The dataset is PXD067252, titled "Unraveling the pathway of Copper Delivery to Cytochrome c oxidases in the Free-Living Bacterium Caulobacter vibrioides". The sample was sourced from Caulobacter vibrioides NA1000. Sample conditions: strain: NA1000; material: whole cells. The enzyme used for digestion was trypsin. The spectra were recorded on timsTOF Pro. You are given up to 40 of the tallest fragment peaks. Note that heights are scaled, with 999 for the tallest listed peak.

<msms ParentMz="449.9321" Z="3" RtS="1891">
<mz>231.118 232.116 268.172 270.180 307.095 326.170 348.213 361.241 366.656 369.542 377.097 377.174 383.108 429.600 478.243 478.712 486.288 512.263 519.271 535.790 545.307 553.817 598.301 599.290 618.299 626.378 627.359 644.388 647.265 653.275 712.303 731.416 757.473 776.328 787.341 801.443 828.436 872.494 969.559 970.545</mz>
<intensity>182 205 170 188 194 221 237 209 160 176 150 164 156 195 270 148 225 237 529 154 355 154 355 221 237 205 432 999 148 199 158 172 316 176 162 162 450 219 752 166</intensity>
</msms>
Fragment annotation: 644.388 [y5], 757.473 [y6], 872.494 [y7], 969.559 [y8], 553.817 [y9++], 369.542 [y9+++], 627.359 [y5-NH3], 361.241 [b3-H2O], 326.170 [internal PDL], 478.243 [internal KHPD]
Shortlist:
1. IKHPDLPRPFK (very strong)
Modifications: none | Molecular formula: C64H102N18O14 | Theoretical neutral mass: 1346.7823 Da | Mass error: -5.8 ppm | Share of listed intensity explained: 37% | Backbone bonds with an ion: 5 of 10 | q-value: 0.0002 | Neutral mass: 1346.774 Da